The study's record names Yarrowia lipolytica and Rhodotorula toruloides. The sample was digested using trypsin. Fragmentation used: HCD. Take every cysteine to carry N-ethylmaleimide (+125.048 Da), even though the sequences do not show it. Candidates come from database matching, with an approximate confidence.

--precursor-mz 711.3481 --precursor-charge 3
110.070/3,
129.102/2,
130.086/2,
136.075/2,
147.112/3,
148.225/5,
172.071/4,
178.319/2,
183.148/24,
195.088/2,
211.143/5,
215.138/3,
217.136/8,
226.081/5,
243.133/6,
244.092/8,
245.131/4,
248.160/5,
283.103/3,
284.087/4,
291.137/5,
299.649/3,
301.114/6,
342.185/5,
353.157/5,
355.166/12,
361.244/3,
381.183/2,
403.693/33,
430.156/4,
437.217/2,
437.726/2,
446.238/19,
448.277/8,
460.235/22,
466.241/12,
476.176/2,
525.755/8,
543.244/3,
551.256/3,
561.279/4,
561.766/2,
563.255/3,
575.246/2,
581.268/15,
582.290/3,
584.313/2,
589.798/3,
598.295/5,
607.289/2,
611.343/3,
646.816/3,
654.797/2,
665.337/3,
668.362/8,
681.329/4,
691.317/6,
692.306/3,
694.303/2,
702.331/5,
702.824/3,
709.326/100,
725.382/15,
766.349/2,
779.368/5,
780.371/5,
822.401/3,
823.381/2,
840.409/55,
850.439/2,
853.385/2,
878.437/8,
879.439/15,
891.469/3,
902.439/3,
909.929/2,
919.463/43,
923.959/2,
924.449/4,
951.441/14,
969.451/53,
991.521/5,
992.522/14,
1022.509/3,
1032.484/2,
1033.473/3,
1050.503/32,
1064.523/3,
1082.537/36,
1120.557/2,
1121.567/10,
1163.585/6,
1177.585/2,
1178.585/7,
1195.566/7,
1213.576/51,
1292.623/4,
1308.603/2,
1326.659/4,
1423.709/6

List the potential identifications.
HGSALDQPIMLEN[Deamidated]GGYSLTK, firm

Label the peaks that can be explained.
110.070 → imm(H)
129.102 → y1-H2O
130.086 → y1-NH3
136.075 → imm(Y)
147.112 → y1
183.148 → int(PI-CO)
195.088 → b2
211.143 → int(PI)
215.138 → int(LT)
217.136 → int(IM-CO)
243.133 → int(LE)
244.092 → int(DQ)
245.131 → int(IM)
248.160 → y2
291.137 → b6++
342.185 → int(PIM)
353.157 → b4
355.166 → b7++
361.244 → y3
403.693 → b8++
448.277 → y4
460.235 → b9++
466.241 → b5
525.755 → b10++
563.255 → b6-H2O
581.268 → b6
584.313 → int(PIMLE)
607.289 → y11++
611.343 → y5
646.816 → b12++
668.362 → y6
681.329 → a7
691.317 → b7-H2O
692.306 → b7-NH3
709.326 → b7
725.382 → y7
822.401 → y8-H2O
823.381 → y8-NH3
840.409 → y8
891.469 → a9
902.439 → b9-NH3
919.463 → b9
951.441 → y9-H2O
969.451 → y9
1022.509 → a10
1032.484 → b10-H2O
1033.473 → b10-NH3
1050.503 → b10
1064.523 → y10-H2O
1082.537 → y10
1163.585 → b11
1195.566 → y11-H2O
1213.576 → y11
1292.623 → b12
1326.659 → y12
1423.709 → y13